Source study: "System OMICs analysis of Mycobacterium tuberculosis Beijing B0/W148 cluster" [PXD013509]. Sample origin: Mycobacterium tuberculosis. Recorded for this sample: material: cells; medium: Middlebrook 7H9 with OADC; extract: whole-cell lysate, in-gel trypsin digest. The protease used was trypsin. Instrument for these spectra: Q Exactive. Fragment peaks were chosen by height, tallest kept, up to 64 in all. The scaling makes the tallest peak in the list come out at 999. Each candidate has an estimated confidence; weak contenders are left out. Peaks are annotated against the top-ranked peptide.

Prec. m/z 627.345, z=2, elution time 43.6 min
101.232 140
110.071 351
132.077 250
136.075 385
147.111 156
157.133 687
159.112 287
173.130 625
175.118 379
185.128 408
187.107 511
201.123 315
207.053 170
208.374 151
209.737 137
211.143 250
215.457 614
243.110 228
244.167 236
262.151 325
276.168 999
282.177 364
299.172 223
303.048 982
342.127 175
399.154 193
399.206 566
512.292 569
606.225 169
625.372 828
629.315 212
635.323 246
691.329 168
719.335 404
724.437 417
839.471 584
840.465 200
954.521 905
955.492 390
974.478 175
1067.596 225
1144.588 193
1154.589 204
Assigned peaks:
  175.118 y1
  262.151 y2
  399.206 y3
  512.292 y4
  625.372 y5
  724.437 y6
  839.471 y7
  1067.596 y9
  187.107 b2
  629.315 b6
  282.177 b3-18
  159.112 a2
  110.071 imm. H
Candidates, best first:
* VSIDDVLIHSR [confident]
PTMs: none
Chemical formula: C54H92N16O18
Explained intensity: 35%
Protein: Uncharacterized protein Rv1708 (Rv1708, P9WLT1)
Protein's organism: Mycobacterium tuberculosis
Neutral mass: 1252.675 Da